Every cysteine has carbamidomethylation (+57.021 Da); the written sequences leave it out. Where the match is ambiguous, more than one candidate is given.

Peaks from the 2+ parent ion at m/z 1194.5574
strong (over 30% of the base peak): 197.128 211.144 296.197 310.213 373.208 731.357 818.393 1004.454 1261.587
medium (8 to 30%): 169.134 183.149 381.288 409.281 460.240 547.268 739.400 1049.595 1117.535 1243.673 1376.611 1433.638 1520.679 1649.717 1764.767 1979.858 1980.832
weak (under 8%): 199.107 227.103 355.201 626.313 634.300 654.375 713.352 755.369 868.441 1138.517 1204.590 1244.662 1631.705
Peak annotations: y3+ +PEK (373.21), y4+ +S (460.24), y5+ +S (547.27), y6+ +S (634.30), y7+ +P (731.36), y8+ +S (818.39), y10+ +GE (1004.45), y11+ +L (1117.54), y13+ +GS (1261.59), y14+ +N[Deamidated] (1376.61), y15+ +G (1433.64), y16+ +S (1520.68), y17+ +E (1649.72), y20+ +SQD (1979.86), b2+ +IP (211.14), b3+ +V (310.21), b4+ +V (409.28), b7+ +SQD (739.40), b8+ +E (868.44), y3-H2O+ (355.20), y7-H2O+ (713.35), y17-H2O+ (1631.71), a2+ (183.15), a4+ (381.29), int PV-CO (169.13), int PV (197.13), int PE-CO (199.11), int PE (227.10), int PVV (296.20), int PVVSQD (626.31)
Candidate sequences:
#1 IPVVSQDESGN[Deamidated]GSLGESPSSSPEK: very high
Modified residues: deamidation on N11 | Molecular formula: C98H158N26O43 | Mass error: +1.1 ppm | Share of listed intensity explained: 92% | Backbone bonds with an ion: 16 of 23 | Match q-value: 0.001 | Precursor neutral mass: 2387.100 Da | Order not fixed by the main ion series: I1-P2, S5-D7, G12-S13, G15-E16, P22-K24

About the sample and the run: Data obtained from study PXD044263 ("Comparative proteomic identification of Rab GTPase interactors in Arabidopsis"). The sample was sourced from Arabidopsis thaliana. Digestion protease: trypsin. Spectra were acquired on Q Exactive.